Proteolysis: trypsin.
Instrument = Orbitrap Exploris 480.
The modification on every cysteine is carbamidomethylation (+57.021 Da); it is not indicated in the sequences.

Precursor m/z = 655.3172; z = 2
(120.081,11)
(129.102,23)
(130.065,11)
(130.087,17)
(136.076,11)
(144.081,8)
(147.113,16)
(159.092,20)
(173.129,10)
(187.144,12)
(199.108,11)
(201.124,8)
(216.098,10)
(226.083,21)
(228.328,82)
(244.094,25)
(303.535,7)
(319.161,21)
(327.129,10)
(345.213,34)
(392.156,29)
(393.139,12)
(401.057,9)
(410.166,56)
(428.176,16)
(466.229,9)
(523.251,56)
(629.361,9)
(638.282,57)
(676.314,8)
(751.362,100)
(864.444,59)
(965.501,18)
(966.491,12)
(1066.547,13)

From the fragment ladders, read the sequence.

The precursor, m/z 655.3172 with charge state 2+, has neutral mass 1308.620 Da.

y ions, from the C-terminus, starting at water plus a proton (19.018):
y1 147.113: +128.095 = K
y3 319.161: +172.048 = possibly D + G (order not shown)
y4 466.229: +147.068 = F
y5 523.251: +57.022 = G
y6 638.282: +115.031 = D
y7 751.362: +113.080 = L/I
y8 864.444: +113.082 = L/I
y9 965.501: +101.057 = T
y10 1066.547: +101.046 = T
Last y -> MH+ (whole peptide): 243.08 = possibly D + Q, or E + N (order not shown)

Together the steps give <243.08>TTLLDGF<172.048>K, with each open stretch written as its mass. Leu and Ile weigh the same, so both are written L.

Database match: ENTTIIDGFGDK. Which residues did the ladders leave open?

Gap 243.08 -> EN (243.086)
Gap 172.048 -> GD (172.048)
Its calculated mass is 1308.620 Da, and the precursor gives 1308.620.

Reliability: 0.99
Fragment ions: 147.113 -> y1+, 319.161 -> y3+, 466.229 -> y4+, 523.251 -> y5+, 638.282 -> y6+, 751.362 -> y7+, 864.444 -> y8+, 965.501 -> y9+, 1066.547 -> y10+, 244.094 -> b2+, 129.102 -> y1-H2O+, 130.087 -> y1-NH3+, 226.083 -> b2-H2O+, 327.129 -> b3-H2O+, 428.176 -> b4-H2O+, 216.098 -> a2+, 120.081 -> imm. F